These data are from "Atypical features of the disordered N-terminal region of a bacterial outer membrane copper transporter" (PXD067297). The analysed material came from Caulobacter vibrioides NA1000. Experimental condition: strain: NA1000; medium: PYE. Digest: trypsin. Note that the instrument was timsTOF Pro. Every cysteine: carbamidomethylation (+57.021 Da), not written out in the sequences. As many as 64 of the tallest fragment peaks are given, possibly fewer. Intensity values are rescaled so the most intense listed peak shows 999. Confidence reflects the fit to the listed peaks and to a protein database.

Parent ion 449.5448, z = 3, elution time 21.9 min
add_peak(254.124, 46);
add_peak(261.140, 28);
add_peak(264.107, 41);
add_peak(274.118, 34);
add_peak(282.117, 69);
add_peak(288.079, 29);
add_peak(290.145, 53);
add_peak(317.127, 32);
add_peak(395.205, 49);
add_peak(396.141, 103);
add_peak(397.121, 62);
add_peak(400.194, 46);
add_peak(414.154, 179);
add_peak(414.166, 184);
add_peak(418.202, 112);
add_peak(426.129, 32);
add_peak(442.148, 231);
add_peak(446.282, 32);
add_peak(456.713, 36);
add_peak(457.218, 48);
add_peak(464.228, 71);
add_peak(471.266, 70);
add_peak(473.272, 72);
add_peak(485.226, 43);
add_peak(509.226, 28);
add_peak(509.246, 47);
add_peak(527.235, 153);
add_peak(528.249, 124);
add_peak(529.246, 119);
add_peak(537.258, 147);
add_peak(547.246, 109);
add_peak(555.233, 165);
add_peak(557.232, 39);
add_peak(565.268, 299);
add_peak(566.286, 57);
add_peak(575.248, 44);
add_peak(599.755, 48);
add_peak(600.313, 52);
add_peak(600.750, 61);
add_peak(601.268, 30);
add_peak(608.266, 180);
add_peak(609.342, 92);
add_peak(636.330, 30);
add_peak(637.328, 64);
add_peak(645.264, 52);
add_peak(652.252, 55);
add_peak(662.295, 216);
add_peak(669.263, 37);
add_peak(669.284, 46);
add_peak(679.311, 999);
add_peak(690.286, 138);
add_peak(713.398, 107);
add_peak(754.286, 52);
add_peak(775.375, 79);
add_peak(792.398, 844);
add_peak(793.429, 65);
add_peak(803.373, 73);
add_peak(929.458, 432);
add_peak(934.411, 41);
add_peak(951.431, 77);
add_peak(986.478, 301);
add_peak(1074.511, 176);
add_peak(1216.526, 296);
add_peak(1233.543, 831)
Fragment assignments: y2 +DR = 290.145, y3 +Q = 418.202, y4 +F = 565.268, y5 +N = 679.311, y6 +L = 792.398, y7 +H = 929.458, y8 +G = 986.478, y9²⁺ +S = 537.258, y10 +C = 1233.543, b2 +IC = 274.118, b5 +SGH = 555.233, b9²⁺ = 529.246, y3-H2O = 400.194, y6-NH3 = 775.375, y8-NH3²⁺ = 485.226, y9-H2O²⁺ = 528.249, y10-H2O²⁺ = 608.266, a5 = 527.235, int. SGH-H2O = 264.107, int. SGH = 282.117, int. SGHL = 395.205, int. CSGH = 442.148
Peptide: ICSGHLNFQDR
Assignment confidence: 99%
Close rivals: n/a
Modified residues: only the fixed ones; Theoretical neutral mass: 1345.6197 Da; Intensity explained: 63%; Bonds covered: 9 of 10; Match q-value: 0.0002; Taxon: Caulobacter vibrioides